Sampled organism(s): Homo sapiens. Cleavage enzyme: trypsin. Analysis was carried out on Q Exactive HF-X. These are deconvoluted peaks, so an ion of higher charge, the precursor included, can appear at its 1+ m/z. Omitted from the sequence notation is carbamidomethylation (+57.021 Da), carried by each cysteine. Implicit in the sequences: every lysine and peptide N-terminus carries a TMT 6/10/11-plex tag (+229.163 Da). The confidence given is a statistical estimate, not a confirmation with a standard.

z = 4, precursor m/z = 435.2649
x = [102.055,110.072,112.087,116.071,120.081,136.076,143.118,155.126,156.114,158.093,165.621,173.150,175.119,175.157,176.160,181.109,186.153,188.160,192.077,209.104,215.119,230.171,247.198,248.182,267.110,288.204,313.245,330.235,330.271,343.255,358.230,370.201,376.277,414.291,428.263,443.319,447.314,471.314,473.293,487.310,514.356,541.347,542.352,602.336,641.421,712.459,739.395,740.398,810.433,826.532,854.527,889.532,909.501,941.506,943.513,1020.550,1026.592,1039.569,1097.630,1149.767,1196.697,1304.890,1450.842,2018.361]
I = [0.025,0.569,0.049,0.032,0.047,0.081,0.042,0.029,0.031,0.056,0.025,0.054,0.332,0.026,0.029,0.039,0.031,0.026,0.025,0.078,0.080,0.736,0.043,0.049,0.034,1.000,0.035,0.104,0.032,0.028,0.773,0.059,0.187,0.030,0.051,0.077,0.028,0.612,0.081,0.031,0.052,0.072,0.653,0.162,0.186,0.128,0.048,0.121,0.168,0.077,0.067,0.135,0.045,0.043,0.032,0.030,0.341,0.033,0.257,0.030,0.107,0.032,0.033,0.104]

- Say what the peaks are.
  [(175.119, "y1"), (288.204, "y2"), (889.532, "y5"), (1026.592, "y6"), (1097.630, "y7"), (1196.697, "y8"), (358.230, "b1"), (471.314, "b2"), (542.352, "b3"), (641.421, "b4"), (712.459, "b5"), (1450.842, "b9"), (158.093, "y1-NH3"), (330.235, "a1"), (443.319, "a2"), (514.356, "a3"), (181.109, "int AH-CO"), (209.104, "int AH"), (267.110, "int HE"), (473.293, "int KD"), (487.310, "int EK"), (602.336, "int EKD"), (739.395, "int HEKD"), (102.055, "E immonium"), (110.072, "H immonium"), (112.087, "R-NH3 immonium"), (230.171, "tag ion")]

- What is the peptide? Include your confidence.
  QLAVAHEKDIR
Probability: 0.99
Other possibilities: none in contention